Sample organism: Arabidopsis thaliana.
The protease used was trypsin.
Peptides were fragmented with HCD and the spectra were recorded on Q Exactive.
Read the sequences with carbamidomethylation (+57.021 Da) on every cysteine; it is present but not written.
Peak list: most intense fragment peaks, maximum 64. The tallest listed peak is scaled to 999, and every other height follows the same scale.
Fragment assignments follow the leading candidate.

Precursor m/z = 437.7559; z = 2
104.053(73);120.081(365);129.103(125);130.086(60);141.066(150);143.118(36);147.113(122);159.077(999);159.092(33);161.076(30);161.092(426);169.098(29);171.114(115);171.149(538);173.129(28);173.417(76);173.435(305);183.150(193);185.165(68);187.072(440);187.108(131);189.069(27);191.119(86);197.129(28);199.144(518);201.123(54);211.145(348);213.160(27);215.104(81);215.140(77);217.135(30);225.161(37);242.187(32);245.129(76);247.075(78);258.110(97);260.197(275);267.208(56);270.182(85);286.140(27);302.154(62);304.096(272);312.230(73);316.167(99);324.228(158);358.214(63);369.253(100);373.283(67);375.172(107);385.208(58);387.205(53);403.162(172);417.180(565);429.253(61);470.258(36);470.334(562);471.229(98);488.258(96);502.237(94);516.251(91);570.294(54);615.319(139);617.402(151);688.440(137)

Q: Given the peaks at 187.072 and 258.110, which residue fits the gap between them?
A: They sit 71.038 apart, and that matches alanine (A) (residue mass 71.037).

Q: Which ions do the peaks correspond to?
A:
Imm-F	120.081
y1-H2O	129.103
y1-NH3	130.086
y1	147.113
a2	159.077
b2	187.072
y2-H2O	242.187
b3	258.110
y2	260.197
int AFP	316.167
int PLL	324.228
int FPL	358.214
y3	373.283
int AAFP	387.205
int AFPL	429.253
y4	470.334
b6	615.319
y5	617.402
y6	688.440

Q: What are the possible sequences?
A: DAAFPLLK
Assignment confidence: secure, 99%

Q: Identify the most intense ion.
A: m/z 159.077 is due to a2, that is, the first 2 residues (DA), charge 1+, minus CO.

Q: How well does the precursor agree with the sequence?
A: Error in ppm: +1.4 (calculated m/z 437.7553).

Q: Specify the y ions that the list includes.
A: y1, y2, y3, y4, y5 and y6.